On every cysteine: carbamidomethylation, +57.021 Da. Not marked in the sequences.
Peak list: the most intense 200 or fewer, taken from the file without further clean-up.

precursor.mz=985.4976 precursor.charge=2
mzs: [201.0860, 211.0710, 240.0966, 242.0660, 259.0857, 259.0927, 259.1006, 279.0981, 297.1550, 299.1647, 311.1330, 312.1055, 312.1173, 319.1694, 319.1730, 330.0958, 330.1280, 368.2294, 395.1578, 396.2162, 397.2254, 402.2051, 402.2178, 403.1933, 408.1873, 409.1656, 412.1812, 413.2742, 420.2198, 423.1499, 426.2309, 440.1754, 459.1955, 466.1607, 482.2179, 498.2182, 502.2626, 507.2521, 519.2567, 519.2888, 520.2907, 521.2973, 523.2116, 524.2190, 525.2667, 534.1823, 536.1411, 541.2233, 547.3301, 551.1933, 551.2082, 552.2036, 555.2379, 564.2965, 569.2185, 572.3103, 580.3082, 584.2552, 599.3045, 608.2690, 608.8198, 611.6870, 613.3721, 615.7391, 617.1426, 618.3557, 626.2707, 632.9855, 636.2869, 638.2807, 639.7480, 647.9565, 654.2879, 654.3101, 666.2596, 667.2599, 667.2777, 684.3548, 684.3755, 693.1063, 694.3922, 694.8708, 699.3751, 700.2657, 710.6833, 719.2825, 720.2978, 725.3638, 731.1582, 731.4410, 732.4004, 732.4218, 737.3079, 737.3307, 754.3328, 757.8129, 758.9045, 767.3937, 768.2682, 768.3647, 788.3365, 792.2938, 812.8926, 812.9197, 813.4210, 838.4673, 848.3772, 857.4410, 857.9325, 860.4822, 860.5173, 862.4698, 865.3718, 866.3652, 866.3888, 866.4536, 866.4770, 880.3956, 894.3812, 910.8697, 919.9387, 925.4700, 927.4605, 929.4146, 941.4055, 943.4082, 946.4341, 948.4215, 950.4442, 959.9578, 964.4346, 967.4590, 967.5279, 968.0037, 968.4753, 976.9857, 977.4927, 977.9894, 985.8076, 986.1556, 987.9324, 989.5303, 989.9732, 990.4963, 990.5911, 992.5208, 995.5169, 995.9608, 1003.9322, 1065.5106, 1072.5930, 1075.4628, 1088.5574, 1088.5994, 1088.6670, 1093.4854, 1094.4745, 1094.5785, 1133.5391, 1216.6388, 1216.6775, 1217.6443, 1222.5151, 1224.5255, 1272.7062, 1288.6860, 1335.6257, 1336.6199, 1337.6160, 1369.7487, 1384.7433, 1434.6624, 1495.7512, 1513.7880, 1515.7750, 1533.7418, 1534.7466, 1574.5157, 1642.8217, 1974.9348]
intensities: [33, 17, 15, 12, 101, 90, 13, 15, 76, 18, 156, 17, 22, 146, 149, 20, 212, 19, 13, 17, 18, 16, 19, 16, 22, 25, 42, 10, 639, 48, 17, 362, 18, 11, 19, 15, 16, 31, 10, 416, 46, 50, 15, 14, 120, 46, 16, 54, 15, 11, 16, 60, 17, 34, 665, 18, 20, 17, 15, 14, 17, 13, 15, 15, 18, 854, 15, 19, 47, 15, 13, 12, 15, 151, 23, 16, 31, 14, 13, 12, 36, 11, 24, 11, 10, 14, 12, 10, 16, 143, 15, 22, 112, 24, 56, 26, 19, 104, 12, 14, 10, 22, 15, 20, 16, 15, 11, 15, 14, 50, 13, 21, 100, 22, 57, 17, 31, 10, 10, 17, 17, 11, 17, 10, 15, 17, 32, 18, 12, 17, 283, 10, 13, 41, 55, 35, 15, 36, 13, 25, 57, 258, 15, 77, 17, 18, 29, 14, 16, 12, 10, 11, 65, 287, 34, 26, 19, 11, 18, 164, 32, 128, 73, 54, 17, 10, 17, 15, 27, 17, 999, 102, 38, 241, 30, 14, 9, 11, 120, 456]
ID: QQAEEPAQVEEIVVTGSR (almost certain, 99%)
Formula: C82H136N24O32 | Calculated mass: 1968.9752 Da | Backbone bonds with an ion: 13 of 17 | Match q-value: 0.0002 | Protein: TonB-dependent receptor (CCNA_02910, A0A0H3CBS1) | Protein's organism: Caulobacter vibrioides | Cleavage: one end was not made by the enzyme | Order not shown by the fragments: P6-A7, G16-R18
Peak annotations: 1384.7433 = y13, 618.3557 = y6, 569.2185 = b5-NH3, 420.2198 = y4, 519.2888 = y5, 440.1754 = b4-NH3, 1088.5994 = y10, 964.4346 = b9-NH3, 989.5303 = y9, 1513.7880 = y14, 330.1280 = internal AEE, 1216.6388 = y11, 311.1330 = b3-NH3, 654.3101 = internal PAQVEE, 319.1730 = y3, 731.4410 = y7, 1217.6443 = y11 13C, 1642.8217 = y15, 525.2667 = internal PAQVE, 737.3079 = b7-NH3, 1434.6624 = b13-NH3, 865.3718 = b8-NH3, 259.0927 = internal EE, 297.1550 = internal PAQ, 1222.5151 = b11-NH3, 754.3328 = b7, 860.4822 = y8, 520.2907 = y5 13C, 976.9857 = parent-NH3++, 201.0860 = internal AE, 1093.4854 = b10-NH3, 312.1173 = internal AEE-H2O, 812.9197 = y15-H2O++, 402.2051 = y4-H2O, 502.2626 = y5-NH3, 813.4210 = y15-H2O++ 13C, 403.1933 = y4-NH3, 240.0966 = b2-NH3, 977.4927 = parent-NH3++ 13C, 857.4410 = y16++, 684.3548 = y13-NH3++, 1533.7418 = b14-NH3, 413.2742 = internal IVVT, 1534.7466 = b14-NH3 13C

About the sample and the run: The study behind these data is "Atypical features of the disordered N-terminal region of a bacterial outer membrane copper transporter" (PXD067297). organism=Caulobacter vibrioides NA1000. The sample: strain: NA1000; medium: PYE. The enzyme used for digestion was trypsin. The peptides were measured on timsTOF Pro.